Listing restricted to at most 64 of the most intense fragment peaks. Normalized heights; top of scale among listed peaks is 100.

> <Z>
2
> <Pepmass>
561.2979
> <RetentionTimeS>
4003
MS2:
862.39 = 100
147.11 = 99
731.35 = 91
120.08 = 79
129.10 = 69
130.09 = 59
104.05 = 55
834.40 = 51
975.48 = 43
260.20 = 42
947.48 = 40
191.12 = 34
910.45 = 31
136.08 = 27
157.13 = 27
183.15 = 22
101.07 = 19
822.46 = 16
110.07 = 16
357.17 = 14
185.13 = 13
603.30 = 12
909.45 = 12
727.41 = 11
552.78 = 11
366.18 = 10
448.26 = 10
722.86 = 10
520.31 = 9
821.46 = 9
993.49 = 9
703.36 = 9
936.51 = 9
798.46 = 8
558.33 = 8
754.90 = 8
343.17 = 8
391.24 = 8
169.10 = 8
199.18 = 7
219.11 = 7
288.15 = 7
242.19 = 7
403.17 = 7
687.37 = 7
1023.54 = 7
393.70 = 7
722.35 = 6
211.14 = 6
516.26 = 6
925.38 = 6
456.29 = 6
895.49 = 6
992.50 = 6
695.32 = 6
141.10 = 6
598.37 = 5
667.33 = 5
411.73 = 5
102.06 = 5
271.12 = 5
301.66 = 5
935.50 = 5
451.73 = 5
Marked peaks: [(147.11, "y(1)"), (260.20, "y(2)"), (391.24, "y(3)"), (288.15, "b(2)"), (403.17, "b(3)"), (516.26, "b(4)"), (603.30, "b(5)"), (731.35, "b(6)"), (366.18, "b(6) 2+"), (862.39, "b(7)"), (975.48, "b(8)"), (129.10, "y(1)-H2O"), (130.09, "y(1)-NH3"), (242.19, "y(2)-H2O"), (271.12, "b(2)-NH3"), (357.17, "b(6)-H2O 2+"), (703.36, "a(6)"), (834.40, "a(7)"), (947.48, "a(8)"), (552.78, "p-NH3 2+"), (101.07, "immonium Q"), (104.05, "immonium M")]
First choice: MRDLSQMLK
Match probability: 0.99
PTMs: none
Elemental formula: C46H84N14O14S2
Monoisotopic mass: 1120.5733 Da
Intensity explained: 60%
Bond coverage: 7 of 8
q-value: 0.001
Organism: Mus musculus
Neutral mass: 1120.581 Da
Cleavage: one end was not made by the enzyme
Residues whose order the peaks leave open: M1-R2

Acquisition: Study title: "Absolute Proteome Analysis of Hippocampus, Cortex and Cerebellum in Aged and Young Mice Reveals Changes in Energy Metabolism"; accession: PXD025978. Sample source (organism): Mus musculus. Recorded for this sample: strain: C57BL/10J; extract: SDS lysate, MED FASP LysC and trypsin digest. Peptides were generated by digestion with trypsin. Instrument used: Q Exactive HF. Fragmentation used: HCD.